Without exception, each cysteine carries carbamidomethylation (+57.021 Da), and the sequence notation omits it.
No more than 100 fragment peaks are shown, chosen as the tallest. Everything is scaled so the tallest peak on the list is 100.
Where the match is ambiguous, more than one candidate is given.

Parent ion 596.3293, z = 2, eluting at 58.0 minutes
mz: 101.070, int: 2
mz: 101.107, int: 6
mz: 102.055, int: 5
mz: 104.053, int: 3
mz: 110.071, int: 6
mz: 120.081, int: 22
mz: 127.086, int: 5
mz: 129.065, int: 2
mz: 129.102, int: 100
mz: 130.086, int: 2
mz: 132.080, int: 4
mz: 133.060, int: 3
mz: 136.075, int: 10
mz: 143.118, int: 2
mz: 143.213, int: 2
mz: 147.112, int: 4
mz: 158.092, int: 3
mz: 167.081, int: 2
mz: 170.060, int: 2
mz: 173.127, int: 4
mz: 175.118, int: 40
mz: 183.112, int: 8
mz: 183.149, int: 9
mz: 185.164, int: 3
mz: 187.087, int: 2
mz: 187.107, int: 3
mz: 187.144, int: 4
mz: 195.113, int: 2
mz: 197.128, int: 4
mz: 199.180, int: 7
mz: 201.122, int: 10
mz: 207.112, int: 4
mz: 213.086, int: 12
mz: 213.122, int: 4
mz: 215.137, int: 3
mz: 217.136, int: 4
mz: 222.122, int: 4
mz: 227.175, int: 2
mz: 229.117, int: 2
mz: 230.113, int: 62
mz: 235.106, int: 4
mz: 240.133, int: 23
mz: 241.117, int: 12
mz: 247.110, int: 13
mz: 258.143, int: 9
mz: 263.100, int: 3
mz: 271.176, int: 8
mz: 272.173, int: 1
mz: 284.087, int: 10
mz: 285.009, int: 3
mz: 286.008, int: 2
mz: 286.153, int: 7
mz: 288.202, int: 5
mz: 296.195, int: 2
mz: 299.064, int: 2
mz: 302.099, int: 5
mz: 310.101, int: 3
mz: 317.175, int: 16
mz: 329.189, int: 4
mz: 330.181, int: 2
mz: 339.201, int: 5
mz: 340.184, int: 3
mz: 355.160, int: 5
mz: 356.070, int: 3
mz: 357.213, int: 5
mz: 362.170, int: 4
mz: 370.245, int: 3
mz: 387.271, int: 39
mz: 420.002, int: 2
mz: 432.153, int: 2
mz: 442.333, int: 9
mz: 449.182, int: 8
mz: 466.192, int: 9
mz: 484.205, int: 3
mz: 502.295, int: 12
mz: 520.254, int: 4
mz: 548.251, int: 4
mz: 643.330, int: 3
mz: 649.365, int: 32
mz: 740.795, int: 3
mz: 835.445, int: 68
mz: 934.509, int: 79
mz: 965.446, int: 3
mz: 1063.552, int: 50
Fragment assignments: 175.118 y1 | 288.202 y2 | 387.271 y3 | 502.295 y4 | 649.365 y5 | 835.445 y6 | 934.509 y7 | 1063.552 y8 | 258.143 b2 | 357.213 b3 | 158.092 y1-NH3 | 271.176 y2-NH3 | 370.245 y3-NH3 | 240.133 b2-H2O | 241.117 b2-NH3 | 339.201 b3-H2O | 340.184 b3-NH3 | 101.107 a1 | 201.122 internal EV-CO | 229.117 internal EV | 235.106 internal FD-CO | 263.100 internal FD | 286.153 internal VW | 362.170 internal FDV | 449.182 internal WFD | 548.251 internal VWFD | 102.055 imm(E) | 120.081 imm(F)
Shortlist:
1) KEVWFDVLR, 99%
Elemental formula: C57H86N14O14; Calculated mass: 1190.6448 Da; Precursor error: -0.6 ppm; Explained intensity: 54%; Bond coverage: 8 of 8; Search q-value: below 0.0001; Observed mass: 1190.644 Da

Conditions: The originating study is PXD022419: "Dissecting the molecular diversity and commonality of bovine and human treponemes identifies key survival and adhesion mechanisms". Digestion protease: trypsin. The instrument used was Q Exactive.